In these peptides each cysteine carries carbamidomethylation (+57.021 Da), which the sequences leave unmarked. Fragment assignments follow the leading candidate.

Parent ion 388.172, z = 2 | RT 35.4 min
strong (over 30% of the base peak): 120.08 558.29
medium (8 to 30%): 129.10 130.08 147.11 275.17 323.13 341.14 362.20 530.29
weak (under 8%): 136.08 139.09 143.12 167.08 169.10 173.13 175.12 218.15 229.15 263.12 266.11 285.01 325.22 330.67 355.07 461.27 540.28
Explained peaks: 120.08 (Imm-F); 129.10 (y(1)-H2O); 147.11 (y(1)); 218.15 (y(2)); 275.17 (y(3)); 362.20 (y(4)); 461.27 (y(5)); 530.29 (y(6)-H3PO4)
Top hit: FS[Phospho]VSGAK
Estimated confidence: 0.99
PTMs: phosphorylation on S2
Molecular formula: C31H51N8O13P
Bonds covered: 5 of 6
Protein's organism: Homo sapiens
Measured neutral mass: 774.329 Da
Order not shown by the fragments: F1-S2

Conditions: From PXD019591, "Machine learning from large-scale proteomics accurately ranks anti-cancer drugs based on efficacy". The sample analysed here came from Homo sapiens. The sample: material: cancer cell line. Digestion was done with trypsin. Source instrument: Q Exactive Plus.